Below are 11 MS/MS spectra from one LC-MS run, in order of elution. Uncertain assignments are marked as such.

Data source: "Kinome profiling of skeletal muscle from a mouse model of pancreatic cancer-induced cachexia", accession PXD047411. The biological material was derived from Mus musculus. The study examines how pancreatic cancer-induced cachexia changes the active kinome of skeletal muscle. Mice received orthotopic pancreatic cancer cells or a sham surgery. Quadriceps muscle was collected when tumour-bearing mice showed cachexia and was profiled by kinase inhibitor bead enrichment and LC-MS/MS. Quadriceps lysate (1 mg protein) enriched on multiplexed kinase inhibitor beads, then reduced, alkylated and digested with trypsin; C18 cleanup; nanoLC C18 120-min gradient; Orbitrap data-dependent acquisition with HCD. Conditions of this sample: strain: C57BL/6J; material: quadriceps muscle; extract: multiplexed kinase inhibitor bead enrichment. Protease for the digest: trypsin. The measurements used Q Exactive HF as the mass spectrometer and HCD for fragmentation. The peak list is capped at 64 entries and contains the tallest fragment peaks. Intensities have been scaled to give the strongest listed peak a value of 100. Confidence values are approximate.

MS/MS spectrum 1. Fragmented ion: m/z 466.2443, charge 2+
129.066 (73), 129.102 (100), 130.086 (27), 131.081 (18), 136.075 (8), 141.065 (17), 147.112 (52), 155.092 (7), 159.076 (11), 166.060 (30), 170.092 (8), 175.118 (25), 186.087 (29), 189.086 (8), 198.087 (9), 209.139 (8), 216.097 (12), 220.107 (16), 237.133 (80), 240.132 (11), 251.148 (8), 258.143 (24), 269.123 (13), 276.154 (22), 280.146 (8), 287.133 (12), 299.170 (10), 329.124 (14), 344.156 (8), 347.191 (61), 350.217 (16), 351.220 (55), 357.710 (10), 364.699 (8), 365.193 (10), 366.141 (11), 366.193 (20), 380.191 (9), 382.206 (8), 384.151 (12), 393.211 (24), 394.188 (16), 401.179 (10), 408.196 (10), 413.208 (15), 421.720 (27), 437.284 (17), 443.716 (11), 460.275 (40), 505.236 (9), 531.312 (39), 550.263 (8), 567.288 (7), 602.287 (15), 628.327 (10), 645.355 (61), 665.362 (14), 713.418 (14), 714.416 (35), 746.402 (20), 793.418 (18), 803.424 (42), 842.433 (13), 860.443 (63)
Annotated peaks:
  129.066 b2+
  129.102 y1-H2O+
  130.086 y1-NH3+
  131.081 int GT-CO
  141.065 int GT-H2O
  147.112 y1+
  159.076 int GT
  186.087 b3+
  198.087 int TN-H2O
  216.097 int TN
  258.143 y2-H2O+
  269.123 b4-H2O+
  276.154 y2+
  287.133 b4+
  299.170 int NAL
  344.156 int GTNA
  347.191 y3+
  364.699 y7-H2O++
  365.193 y7-NH3++
  384.151 b5-NH3+
  393.211 y8-H2O++
  401.179 b5+
  421.720 y9-H2O++
  460.275 y4+
  531.312 y5+
  567.288 b7-H2O+
  628.327 y6-NH3+
  645.355 y6+
  746.402 y7+
  803.424 y8+
  842.433 y9-H2O+
  860.443 y9+
ID: AGGTNALAEK (99%)
Molecular formula: C38H66N12O15
Mass error: -3.2 ppm
Matched intensity: 62%
Organism: Mus musculus

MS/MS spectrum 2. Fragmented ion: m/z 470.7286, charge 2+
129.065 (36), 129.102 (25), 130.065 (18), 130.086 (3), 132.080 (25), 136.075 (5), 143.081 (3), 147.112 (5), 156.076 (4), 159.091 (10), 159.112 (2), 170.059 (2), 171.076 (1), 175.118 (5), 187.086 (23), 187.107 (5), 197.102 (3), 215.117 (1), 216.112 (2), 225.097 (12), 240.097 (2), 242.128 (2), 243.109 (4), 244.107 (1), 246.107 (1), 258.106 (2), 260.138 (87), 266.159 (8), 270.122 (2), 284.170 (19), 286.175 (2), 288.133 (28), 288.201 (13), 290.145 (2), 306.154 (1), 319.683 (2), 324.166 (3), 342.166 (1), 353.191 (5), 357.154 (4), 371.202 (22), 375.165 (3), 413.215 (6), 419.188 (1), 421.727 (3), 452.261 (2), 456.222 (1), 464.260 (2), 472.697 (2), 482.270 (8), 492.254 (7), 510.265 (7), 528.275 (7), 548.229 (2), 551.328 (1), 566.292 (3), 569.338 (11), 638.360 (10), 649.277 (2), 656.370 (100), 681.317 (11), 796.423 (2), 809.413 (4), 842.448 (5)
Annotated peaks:
  136.075 immonium Y
  175.118 y1+
  242.128 b2-H2O+
  288.201 y2+
  357.154 b3-H2O+
  375.165 b3+
  566.292 y4+
  681.317 y5+
  809.413 y6+
ID: MKDYDLR (95%)
Molecular formula: C40H65N11O13S
Mass error: -6.1 ppm
Matched intensity: 8%
Organism: Mus musculus

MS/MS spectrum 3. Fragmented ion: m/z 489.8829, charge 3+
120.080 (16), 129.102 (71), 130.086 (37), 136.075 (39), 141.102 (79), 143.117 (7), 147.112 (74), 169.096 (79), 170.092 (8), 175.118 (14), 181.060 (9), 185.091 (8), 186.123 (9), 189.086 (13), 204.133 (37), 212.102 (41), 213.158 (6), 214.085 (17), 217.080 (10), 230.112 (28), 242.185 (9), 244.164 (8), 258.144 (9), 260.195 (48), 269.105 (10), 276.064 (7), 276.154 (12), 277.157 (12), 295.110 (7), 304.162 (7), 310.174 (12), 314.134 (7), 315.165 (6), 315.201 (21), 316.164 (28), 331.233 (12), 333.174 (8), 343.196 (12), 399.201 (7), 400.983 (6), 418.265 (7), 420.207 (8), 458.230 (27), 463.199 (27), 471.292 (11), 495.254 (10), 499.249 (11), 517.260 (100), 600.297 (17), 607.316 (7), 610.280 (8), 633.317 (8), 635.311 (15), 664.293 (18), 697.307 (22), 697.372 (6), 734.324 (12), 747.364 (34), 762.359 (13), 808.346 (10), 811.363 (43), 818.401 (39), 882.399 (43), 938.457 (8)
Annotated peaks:
  129.102 y1-H2O+
  130.086 y1-NH3+
  136.075 immonium Y
  147.112 y1+
  310.174 y2+
  495.254 y4+
  610.280 y5+
  697.307 y6+
  808.346 y7-NH3+
  938.457 y8+
ID: NMM(+15.99)HIQSDNAYK (75%); NM(+15.99)MHIQSDNAYK (25%)
Organism: Mus musculus

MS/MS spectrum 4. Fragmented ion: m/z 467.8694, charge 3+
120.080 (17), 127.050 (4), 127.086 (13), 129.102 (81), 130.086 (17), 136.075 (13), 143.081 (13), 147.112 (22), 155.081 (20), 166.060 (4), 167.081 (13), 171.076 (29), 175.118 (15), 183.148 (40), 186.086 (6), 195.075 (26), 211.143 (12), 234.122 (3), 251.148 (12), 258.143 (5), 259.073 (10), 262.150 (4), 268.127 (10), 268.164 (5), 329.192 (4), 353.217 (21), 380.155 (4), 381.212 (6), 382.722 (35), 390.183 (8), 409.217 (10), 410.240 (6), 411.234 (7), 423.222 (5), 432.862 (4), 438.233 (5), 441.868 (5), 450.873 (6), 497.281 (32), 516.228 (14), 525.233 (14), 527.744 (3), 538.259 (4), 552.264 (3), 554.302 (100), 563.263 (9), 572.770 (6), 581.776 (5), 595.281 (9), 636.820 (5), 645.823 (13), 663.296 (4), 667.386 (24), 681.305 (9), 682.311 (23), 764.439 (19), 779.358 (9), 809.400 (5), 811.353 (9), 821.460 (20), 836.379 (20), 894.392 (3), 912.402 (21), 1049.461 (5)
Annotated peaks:
  120.080 immonium F
  129.102 y1-H2O+
  130.086 y1-NH3+
  147.112 y1+
  258.143 y2-H2O+
  259.073 b2-H2O+
  423.222 y3+
  527.744 y8++
  552.264 y4+
  563.263 y9++
  663.296 y5-H2O+
  681.305 y5+
  809.400 y6+
ID: EM(+15.99)ANMKEEFEK (90%)
Molecular formula: C58H92N14O22S2
Mass error: -6.3 ppm
Matched intensity: 21%
Organism: Mus musculus

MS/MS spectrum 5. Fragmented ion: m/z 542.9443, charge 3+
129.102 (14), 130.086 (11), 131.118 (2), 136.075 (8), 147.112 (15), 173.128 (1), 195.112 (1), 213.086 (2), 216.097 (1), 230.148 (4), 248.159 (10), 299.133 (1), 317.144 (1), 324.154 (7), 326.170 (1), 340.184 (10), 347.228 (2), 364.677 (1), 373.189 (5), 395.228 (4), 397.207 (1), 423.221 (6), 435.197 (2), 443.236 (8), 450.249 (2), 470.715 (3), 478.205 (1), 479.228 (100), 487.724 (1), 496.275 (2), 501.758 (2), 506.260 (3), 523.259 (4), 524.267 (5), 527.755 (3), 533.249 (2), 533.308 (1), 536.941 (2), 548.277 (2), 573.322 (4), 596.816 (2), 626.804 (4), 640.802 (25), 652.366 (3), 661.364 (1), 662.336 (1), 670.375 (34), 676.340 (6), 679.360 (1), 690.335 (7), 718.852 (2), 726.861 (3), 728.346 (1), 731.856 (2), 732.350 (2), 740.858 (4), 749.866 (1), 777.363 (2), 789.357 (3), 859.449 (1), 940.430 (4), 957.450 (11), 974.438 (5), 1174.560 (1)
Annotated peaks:
  129.102 y1-H2O+
  130.086 y1-NH3+
  136.075 immonium Y
  147.112 y1+
  195.112 int PP
  213.086 int PD
  230.148 y2-H2O+
  248.159 y2+
  324.154 int PPE
  326.170 int PEV
  347.228 y3+
  364.677 b6-NH3++
  373.189 b6++
  423.221 int PPEV
  435.197 b3+
  450.249 y12+++
  470.715 b8-NH3++
  479.228 b8++
  523.259 int PGRPD
  524.267 int PPEVT
  527.755 b9++
  536.941 precursor-H2O+++
  573.322 y5+
  596.816 y11++
  640.802 b11++
  652.366 y6-H2O+
  670.375 y6+
  690.335 b12++
  728.346 b6-NH3+
  731.856 b13-H2O++
  732.350 b13-NH3++
  740.858 b13++
  940.430 b8-NH3+
  957.450 b8+
ID: YDRPGRPDPPEVTK (99%)
Molecular formula: C71H111N21O23
Mass error: -3.1 ppm
Matched intensity: 80%
Organism: Mus musculus

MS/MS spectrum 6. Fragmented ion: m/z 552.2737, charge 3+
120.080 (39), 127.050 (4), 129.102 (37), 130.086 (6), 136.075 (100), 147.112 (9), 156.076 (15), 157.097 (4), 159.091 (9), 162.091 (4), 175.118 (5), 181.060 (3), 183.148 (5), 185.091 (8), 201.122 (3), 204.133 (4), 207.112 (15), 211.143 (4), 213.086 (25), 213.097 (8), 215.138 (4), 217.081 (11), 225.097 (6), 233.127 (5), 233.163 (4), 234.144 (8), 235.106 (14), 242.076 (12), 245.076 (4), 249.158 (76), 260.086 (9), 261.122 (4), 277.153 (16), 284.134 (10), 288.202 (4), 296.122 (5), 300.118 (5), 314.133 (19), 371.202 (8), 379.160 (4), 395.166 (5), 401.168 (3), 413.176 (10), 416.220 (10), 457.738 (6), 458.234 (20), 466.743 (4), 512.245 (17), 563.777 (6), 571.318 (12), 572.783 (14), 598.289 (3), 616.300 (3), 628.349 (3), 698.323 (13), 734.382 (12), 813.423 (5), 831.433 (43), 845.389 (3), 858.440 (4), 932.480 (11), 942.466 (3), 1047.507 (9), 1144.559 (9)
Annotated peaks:
  120.080 immonium F
  129.102 y1-H2O+
  130.086 y1-NH3+
  136.075 immonium Y
  147.112 y1+
  157.097 int SP-CO
  185.091 int SP
  201.122 int IS
  207.112 int FS-CO
  213.086 int PD
  217.081 int DT
  225.097 int SH
  233.127 int PY-CO
  234.144 y2+
  235.106 int FS
  249.158 a2+
  261.122 int PY
  277.153 b2+
  296.122 int PDT-H2O
  300.118 int SPD
  314.133 int PDT
  371.202 y3+
  401.168 int SPDT
  416.220 y7++
  457.738 y8-H2O++
  458.234 y4+
  466.743 y8++
  563.777 y10-H2O++
  571.318 y5+
  572.783 y10++
  616.300 y11++
  734.382 y6+
  813.423 y7-H2O+
  831.433 y7+
  932.480 y8+
  1047.507 y9+
  1144.559 y10+
ID: YIFSPDTPYISHSK (99%)
Molecular formula: C78H111N17O23
Mass error: -2.8 ppm
Matched intensity: 77%
Organism: Mus musculus

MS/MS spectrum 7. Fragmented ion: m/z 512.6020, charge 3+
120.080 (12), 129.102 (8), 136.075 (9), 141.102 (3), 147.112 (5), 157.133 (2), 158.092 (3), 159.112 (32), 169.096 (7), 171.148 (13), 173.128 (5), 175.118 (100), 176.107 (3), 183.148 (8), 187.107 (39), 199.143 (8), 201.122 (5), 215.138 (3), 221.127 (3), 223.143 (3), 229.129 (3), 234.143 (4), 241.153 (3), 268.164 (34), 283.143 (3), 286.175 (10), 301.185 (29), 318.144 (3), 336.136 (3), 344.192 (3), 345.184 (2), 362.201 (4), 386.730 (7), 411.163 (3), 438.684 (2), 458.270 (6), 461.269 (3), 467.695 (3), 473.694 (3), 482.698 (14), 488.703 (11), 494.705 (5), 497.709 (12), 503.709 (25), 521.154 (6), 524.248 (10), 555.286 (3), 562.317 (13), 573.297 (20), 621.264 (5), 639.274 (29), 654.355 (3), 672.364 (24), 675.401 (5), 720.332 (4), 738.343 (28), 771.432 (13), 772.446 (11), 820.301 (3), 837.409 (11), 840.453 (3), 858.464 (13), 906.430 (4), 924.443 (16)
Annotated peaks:
  120.080 immonium F
  129.102 y1-H2O+
  147.112 y1+
  221.127 a2+
  234.143 y2+
  318.144 b3-H2O+
  344.192 y3-H2O+
  362.201 y3+
  386.730 y7++
  461.269 y4+
  562.317 y5+
  675.401 y6+
  772.446 y7+
ID: FTSIEDAPITVQSK (90%)
Molecular formula: C68H110N16O24
Mass error: -2.4 ppm
Matched intensity: 12%
Organism: Mus musculus

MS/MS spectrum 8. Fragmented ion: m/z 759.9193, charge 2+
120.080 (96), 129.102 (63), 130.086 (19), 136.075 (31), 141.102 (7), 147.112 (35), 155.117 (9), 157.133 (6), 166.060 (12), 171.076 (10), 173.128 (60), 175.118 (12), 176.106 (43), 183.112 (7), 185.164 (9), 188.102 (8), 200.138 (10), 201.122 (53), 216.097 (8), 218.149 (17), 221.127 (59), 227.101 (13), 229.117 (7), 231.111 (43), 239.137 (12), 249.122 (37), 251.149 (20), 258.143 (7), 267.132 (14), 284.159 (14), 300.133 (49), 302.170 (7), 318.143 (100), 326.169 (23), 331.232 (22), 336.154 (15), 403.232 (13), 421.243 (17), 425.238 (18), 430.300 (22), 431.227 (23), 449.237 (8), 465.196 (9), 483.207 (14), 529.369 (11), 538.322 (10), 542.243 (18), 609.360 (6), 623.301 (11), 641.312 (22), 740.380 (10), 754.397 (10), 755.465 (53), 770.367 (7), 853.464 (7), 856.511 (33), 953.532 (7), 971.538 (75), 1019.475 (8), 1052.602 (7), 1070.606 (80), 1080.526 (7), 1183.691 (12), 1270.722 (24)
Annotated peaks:
  120.080 immonium F
  129.102 y1-H2O+
  130.086 y1-NH3+
  147.112 y1+
  200.138 y2-H2O+
  201.122 y2-NH3+
  218.149 y2+
  221.127 a2+
  227.101 int PE
  229.117 int EV
  231.111 b2-H2O+
  249.122 b2+
  284.159 int TSI-H2O
  302.170 int TSI
  318.143 b3-H2O+
  326.169 int PEV
  331.232 y3+
  336.154 b3+
  421.243 a4+
  425.238 int PEVV
  430.300 y4+
  431.227 b4-H2O+
  449.237 b4+
  529.369 y5+
  538.322 int PEVVL
  609.360 int PEVVLA
  755.465 y7+
  856.511 y8+
  953.532 y9-H2O+
  971.538 y9+
  1052.602 y10-H2O+
  1070.606 y10+
  1183.691 y11+
  1270.722 y12+
ID: FTSIVDTPEVVLAK (99%)
Molecular formula: C70H115N15O22
Mass error: -6.6 ppm
Matched intensity: 69%
Organism: Mus musculus

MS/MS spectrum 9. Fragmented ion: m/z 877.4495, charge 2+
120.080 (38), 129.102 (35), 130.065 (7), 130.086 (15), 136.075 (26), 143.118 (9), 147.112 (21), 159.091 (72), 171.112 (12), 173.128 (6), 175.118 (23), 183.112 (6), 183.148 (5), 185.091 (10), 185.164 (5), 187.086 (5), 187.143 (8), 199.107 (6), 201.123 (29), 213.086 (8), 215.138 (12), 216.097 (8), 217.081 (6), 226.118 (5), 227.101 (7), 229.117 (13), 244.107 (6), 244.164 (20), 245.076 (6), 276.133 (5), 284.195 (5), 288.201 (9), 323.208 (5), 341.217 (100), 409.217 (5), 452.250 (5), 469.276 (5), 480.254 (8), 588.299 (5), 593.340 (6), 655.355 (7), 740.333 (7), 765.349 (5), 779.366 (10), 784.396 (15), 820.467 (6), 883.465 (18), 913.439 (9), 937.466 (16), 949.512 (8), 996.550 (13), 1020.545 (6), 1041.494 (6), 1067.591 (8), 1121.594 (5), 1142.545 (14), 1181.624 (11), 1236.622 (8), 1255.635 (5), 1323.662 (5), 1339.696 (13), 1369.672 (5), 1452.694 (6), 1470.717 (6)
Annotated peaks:
  129.102 y1-H2O+
  130.086 y1-NH3+
  147.112 y1+
  159.091 immonium W
  201.123 a2+
  216.097 int TN
  226.118 int QP
  229.117 b2+
  244.107 int WG
  244.164 y2+
  284.195 int ALV
  323.208 y3-H2O+
  341.217 y3+
  452.250 y4-NH3+
  469.276 y4+
  655.355 y5+
  740.333 b7-H2O+
  784.396 y6+
  883.465 y7+
  996.550 y8+
  1067.591 y9+
  1181.624 y10+
  1339.696 y12+
ID: EVWGTNALVEWQPPK (99%)
Molecular formula: C82H120N20O23
Mass error: +0.5 ppm
Matched intensity: 55%
Organism: Mus musculus

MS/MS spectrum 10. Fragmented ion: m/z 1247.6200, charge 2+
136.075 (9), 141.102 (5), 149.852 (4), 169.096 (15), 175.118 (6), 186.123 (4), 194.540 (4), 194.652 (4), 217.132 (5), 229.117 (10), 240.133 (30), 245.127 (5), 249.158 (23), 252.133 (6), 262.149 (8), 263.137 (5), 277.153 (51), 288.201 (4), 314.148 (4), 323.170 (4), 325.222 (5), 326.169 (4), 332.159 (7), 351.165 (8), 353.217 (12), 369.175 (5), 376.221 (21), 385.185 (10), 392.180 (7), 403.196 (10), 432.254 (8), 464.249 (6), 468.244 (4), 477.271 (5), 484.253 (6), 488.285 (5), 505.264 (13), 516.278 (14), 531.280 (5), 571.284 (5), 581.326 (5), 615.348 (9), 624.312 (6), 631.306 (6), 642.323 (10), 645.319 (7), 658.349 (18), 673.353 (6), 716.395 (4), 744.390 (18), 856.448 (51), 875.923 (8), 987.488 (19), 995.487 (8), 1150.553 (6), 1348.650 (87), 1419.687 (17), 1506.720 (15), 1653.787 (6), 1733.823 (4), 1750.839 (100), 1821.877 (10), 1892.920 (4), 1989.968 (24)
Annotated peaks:
  136.075 immonium Y
  141.102 int PA-CO
  169.096 int PA
  175.118 y1+
  229.117 int VE
  240.133 int PAA
  245.127 y2-NH3+
  249.158 a2+
  262.149 y2+
  263.137 int YV
  277.153 b2+
  314.148 int PFS-H2O
  326.169 int VEP
  332.159 int PFS
  369.175 int EPAA
  376.221 b3+
  392.180 int YVE
  403.196 int APFS
  432.254 y4+
  477.271 a4+
  484.253 int PAAPF
  505.264 b4+
  571.284 int PAAPFS
  658.349 y6+
  673.353 b6+
  716.395 a7+
  744.390 b7+
  856.448 y8+
  875.923 y16++
  987.488 y9+
  995.487 y19++
  1150.553 y10+
  1348.650 y12+
  1419.687 y13+
  1506.720 y14+
  1653.787 y15+
  1733.823 y16-NH3+
  1750.839 y16+
  1821.877 y17+
  1892.920 y18+
  1989.968 y19+
ID: LYVEPAAPFSAPTYMPTPEAVSR (99%)
Molecular formula: C115H172N26O34S
Mass error: +0.2 ppm
Matched intensity: 82%
Organism: Mus musculus

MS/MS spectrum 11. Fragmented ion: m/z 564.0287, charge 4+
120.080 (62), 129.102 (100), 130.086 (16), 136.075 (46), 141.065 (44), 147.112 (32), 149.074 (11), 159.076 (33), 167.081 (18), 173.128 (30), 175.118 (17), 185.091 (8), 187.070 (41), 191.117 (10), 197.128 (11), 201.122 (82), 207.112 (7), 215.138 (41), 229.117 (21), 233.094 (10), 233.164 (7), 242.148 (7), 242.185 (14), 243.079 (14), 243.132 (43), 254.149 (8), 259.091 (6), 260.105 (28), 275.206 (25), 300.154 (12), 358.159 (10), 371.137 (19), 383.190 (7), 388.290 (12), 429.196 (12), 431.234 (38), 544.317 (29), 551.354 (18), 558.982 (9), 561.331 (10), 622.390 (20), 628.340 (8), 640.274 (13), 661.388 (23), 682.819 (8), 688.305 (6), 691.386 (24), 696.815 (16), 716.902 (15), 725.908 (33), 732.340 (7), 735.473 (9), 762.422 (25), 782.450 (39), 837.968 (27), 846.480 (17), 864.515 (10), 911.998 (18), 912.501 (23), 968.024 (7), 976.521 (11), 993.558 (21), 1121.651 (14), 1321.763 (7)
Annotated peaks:
  120.080 immonium F
  175.118 y1+
  431.234 y3+
  544.317 y4+
  640.274 b10++
  688.305 b11-NH3++
  691.386 y5+
  696.815 b11++
  762.422 y6+
ID: SERDEKEFEELVAFIQQR (90%)
Molecular formula: C98H153N27O34
Mass error: -9.6 ppm
Matched intensity: 17%
Organism: Mus musculus